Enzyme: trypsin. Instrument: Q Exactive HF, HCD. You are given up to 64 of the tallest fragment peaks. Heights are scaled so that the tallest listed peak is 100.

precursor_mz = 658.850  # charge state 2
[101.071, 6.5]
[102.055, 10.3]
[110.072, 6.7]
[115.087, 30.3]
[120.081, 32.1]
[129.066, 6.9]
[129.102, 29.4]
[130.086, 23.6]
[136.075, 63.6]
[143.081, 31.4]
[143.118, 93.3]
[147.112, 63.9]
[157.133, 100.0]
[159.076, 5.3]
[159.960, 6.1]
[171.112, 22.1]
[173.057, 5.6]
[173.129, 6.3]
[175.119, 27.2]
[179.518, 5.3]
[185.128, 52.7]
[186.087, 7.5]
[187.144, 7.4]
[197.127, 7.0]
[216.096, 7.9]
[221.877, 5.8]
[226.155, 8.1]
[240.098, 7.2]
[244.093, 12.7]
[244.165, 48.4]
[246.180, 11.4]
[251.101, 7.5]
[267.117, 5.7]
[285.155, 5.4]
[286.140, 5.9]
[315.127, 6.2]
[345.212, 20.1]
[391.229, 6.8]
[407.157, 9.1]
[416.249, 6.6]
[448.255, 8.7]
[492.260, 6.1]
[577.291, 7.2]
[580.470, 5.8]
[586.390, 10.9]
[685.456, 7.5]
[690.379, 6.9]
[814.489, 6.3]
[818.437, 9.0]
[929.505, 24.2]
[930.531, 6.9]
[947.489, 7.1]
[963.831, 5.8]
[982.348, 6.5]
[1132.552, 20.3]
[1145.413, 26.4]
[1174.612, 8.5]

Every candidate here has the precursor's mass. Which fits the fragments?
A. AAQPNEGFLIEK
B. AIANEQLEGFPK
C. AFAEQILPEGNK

Choose B, AIANEQLEGFPK. Tally of matched b and y ions: 3 for A, 10 for B and 1 for C.

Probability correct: 90%
Assigned peaks: Imm-Q at 101.071, Imm-E at 102.055, Imm-F at 120.081, y1-H2O at 129.102, y1-NH3 at 130.086, y1 at 147.112, a2 at 157.133, b2 at 185.128, y2-H2O at 226.155, y2 at 244.165, internal-ANE at 315.127, y3 at 391.229, y4 at 448.255, y5 at 577.291, y6 at 690.379, y7 at 818.437, y8 at 947.489, y10 at 1132.552